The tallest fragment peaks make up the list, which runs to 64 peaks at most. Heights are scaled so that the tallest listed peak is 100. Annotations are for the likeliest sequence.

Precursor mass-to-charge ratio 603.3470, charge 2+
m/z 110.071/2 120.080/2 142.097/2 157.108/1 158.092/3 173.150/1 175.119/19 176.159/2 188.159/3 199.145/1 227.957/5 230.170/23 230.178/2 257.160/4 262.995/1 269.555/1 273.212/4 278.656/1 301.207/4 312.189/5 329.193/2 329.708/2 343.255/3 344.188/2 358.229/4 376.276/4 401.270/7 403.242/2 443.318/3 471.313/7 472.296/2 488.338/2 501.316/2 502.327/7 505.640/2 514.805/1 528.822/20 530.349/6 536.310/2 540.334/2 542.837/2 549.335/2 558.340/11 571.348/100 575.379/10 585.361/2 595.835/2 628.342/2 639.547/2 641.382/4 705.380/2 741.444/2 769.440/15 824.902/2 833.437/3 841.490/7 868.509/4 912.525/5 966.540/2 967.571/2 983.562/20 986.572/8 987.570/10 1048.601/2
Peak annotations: 157.108 = y1-H2O, 158.092 = y1-NH3, 175.119 = y1, 230.170 = whole tag, 257.160 = y2-NH3, 273.212 = a1, 301.207 = b1, 358.229 = b2, 443.318 = a3, 471.313 = b3, 501.316 = y4, 530.349 = a4, 540.334 = b4-H2O, 558.340 = b4, 571.348 = precursor-CH4SO^2, 641.382 = b5-CH4SO, 705.380 = b5, 769.440 = b6-CH4SO, 833.437 = b6, 841.490 = y8-CH4SO, 868.509 = b7-CH4SO, 967.571 = b8-CH4SO
Leading candidate: [TMT6plex]-AGLSM[Oxidation]QVVR (high, 99%)
Modifications: a TMT 6/10/11-plex tag on the N-terminus and oxidation on M5
Calculated monoisotopic mass: 1204.6801 Da
Precursor mass error: -0.5 ppm
Bonds covered: 7 of 8
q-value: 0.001
Protein: Small ubiquitin-related modifier (Sumo, O97102)
Species: Drosophila melanogaster
Precursor neutral mass: 1204.679 Da
Order not shown by the fragments: none

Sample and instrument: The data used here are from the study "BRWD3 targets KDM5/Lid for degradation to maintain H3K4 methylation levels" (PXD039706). The specimen is from Drosophila melanogaster. Experimental condition: material: embryos; time: 18-24 h after egg laying; extract: anti-HA immunoprecipitation; mixed conditions: BRWD3-HA IP and Oregon-R control IP, 3 replicates each. Cleavage enzyme: trypsin. Instrument used: Orbitrap Fusion. Fragmentation used: HCD.